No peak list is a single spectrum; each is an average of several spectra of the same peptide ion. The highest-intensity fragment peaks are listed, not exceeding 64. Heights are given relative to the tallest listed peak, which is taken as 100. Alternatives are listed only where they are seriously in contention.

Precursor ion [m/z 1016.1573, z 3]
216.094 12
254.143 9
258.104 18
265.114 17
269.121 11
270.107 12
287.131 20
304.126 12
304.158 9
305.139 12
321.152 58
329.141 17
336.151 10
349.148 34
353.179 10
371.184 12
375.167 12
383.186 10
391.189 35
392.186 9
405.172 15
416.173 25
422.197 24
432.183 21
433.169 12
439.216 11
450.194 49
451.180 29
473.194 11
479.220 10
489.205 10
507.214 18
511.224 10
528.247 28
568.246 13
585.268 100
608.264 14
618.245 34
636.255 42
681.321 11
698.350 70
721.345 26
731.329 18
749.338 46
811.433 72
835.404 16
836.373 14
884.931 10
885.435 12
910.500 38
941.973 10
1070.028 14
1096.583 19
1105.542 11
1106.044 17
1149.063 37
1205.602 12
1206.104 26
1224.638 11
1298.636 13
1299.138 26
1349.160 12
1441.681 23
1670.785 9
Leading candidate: GGAYTGEISAEQ[+0.9840]LVDIGC[+57.0215]QWVILGHSER, 0.99
Modifications: deamidation on Q12 and carbamidomethylation on C18
Share of listed intensity explained: 72%
Peak annotations: internal YT 265.114, y_2-NH3 287.131, y_2 304.158, a_4 321.152, internal AYT 336.151, b_4 349.148, y_3 391.189, y_3 isotope 392.186, a_5 422.197, b_5-H2O 432.183, b_5 450.194, internal YTGE 451.180, a_6 479.220, b_6-H2O 489.205, b_6 507.214, y_4-NH3 511.224, y_4 528.247, y_5-NH3 568.246, y_5 585.268, a_7 608.264, b_7-H2O 618.245, b_7 636.255, y_6-NH3 681.321, y_6 698.350, y_12++ 721.345, b_8-H2O 731.329, b_8 749.338, y_7 811.433, y_14++ 835.404, b_9 836.373, y_15++ 884.931, y_15++ isotope 885.435, y_8 910.500, y_9 1096.583, y_19++ 1106.044, y_10 1224.638, y_12 1441.681

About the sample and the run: The sample analysed here came from Zea mays. The fragments were produced by CID.